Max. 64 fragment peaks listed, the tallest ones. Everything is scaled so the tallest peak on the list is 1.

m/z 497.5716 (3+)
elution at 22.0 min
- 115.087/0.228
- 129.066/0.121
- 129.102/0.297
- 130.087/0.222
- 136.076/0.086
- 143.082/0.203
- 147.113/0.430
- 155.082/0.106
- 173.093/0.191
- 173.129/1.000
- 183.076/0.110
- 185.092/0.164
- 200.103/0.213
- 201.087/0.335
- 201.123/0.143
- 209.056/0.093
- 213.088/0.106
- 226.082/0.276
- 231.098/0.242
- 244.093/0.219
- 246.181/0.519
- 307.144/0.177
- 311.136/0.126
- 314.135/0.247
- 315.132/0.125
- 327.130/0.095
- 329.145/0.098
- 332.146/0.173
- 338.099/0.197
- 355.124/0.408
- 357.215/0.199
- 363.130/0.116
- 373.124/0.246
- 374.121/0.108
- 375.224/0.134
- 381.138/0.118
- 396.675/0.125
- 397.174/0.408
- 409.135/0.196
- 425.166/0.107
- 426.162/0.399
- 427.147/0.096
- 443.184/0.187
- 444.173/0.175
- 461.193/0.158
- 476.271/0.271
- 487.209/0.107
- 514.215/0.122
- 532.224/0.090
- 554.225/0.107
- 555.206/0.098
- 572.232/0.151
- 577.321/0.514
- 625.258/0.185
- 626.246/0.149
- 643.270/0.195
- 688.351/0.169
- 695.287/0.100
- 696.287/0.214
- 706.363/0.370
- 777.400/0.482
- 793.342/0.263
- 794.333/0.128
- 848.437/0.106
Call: ENEAQAAAETTEVK - secure, 99%
Molecular formula: C60H99N17O27; Calculated monoisotopic mass: 1489.6896 Da; Precursor mass error: +2.2 ppm; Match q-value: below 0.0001; Observed mass: 1489.693 Da
Annotation: 147.113 = y1, 246.181 = y2, 375.224 = y3, 476.271 = y4, 577.321 = y5, 706.363 = y6, 777.400 = y7, 848.437 = y8, 244.093 = b2, 444.173 = b4, 572.232 = b5, 643.270 = b6, 129.102 = y1-H2O, 130.087 = y1-NH3, 357.215 = y3-H2O, 688.351 = y6-H2O, 226.082 = b2-H2O, 355.124 = b3-H2O, 426.162 = b4-H2O, 427.147 = b4-NH3, 554.225 = b5-H2O, 555.206 = b5-NH3, 625.258 = b6-H2O, 626.246 = b6-NH3, 115.087 = internal AA-CO, 143.082 = internal AA, 173.093 = internal EA-CO, 183.076 = internal EA-H2O, 200.103 = internal AQ, 201.087 = internal EA, 213.088 = internal ET-H2O, 231.098 = internal ET, 311.136 = internal EAQ-H2O, 314.135 = internal ETT-H2O, 315.132 = internal NEA, 329.145 = internal EAQ, 332.146 = internal ETT

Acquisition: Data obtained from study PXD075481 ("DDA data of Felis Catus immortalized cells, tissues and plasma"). Organism of origin: Felis catus. Conditions of this sample: material: brain tissue; health: healthy. For digestion, trypsin was used. Mass spectrometer: Q Exactive HF. Fragmentation method: HCD.